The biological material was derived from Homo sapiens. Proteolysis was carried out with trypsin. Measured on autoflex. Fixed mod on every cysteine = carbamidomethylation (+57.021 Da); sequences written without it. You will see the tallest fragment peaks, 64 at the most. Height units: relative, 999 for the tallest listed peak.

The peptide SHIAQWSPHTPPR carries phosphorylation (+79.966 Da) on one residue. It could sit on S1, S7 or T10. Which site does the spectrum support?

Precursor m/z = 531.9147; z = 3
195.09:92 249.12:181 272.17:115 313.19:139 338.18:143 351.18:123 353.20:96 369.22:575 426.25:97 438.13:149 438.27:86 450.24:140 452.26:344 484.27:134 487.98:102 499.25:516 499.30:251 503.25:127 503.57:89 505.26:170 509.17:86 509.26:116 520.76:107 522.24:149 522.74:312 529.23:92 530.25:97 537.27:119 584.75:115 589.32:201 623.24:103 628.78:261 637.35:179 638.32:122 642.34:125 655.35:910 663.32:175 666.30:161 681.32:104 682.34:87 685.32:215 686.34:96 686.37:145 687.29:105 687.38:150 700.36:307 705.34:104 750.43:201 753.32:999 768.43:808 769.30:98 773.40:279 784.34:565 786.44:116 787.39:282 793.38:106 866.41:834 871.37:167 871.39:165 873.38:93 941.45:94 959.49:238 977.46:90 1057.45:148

The site is T10, that is, SHIAQWSPHT[+79.9663]PPR. For y5 at 687.29 and y6 at 784.34, T10 gives a match and placement on S7 gives none. y10^2 at 628.78, y11^2 at 685.32 and y6 at 784.34: consistent with T10, not with S1.

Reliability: 0.99
Peaks accounted for:
y3	369.22
y6	784.34
precursor-H3PO4^3	499.25
y4-H3PO4	452.26
y7-H3PO4	773.40
y10^2	628.78
y8-H3PO4	959.49
y11^2	685.32
y5-H3PO4	589.32
y7	871.37
y8	1057.45
y6-H3PO4	686.37
b3	338.18
int HIAQ	450.24
int IAQ	313.19
b5	537.27
y2	272.17
y5	687.29
b6-H2O	705.34
y8^2	529.23